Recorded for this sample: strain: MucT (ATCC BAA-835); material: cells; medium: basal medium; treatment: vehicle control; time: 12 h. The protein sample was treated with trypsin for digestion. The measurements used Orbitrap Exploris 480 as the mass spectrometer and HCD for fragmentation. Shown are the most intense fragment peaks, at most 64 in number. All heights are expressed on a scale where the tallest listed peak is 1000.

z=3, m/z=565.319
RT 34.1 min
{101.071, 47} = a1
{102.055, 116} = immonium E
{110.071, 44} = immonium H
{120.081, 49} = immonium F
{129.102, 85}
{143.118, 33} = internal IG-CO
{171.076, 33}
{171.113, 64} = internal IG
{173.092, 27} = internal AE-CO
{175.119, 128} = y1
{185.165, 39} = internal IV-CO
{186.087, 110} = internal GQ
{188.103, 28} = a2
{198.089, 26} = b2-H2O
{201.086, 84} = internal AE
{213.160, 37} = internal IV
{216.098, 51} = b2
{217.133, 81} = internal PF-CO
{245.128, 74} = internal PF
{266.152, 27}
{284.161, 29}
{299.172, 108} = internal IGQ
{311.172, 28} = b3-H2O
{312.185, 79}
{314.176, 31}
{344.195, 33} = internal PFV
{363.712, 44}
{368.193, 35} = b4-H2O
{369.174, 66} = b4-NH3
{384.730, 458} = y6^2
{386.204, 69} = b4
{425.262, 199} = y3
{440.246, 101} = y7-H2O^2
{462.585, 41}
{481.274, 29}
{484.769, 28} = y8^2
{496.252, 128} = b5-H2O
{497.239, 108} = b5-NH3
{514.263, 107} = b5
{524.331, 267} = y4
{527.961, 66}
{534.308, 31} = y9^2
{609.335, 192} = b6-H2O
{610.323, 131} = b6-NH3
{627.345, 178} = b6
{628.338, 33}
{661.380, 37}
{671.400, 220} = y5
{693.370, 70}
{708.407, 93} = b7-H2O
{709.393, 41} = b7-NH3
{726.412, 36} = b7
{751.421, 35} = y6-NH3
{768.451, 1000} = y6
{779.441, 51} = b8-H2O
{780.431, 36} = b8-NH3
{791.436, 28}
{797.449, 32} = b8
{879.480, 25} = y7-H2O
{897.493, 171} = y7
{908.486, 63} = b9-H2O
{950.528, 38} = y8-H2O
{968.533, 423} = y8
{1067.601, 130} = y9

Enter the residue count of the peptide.
Residues: 15.

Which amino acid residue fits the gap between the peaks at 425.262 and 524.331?
The gap is 99.069, which matches valine (V), residue mass 99.068.

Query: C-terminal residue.
Arginine, symbol R.

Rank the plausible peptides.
{"QSIGQIVAEPFVIHR": "99%"}

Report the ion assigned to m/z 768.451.
m/z 768.451 is identified as y6, representing the last 6 residues (PFVIHR), charge 1+.

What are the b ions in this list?
b2, b4, b5, b6, b7 and b8.

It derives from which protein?
Oligopeptide/dipeptide ABC transporter, ATPase subunit (Amuc_1851, B2UN54), residues 110 to 124.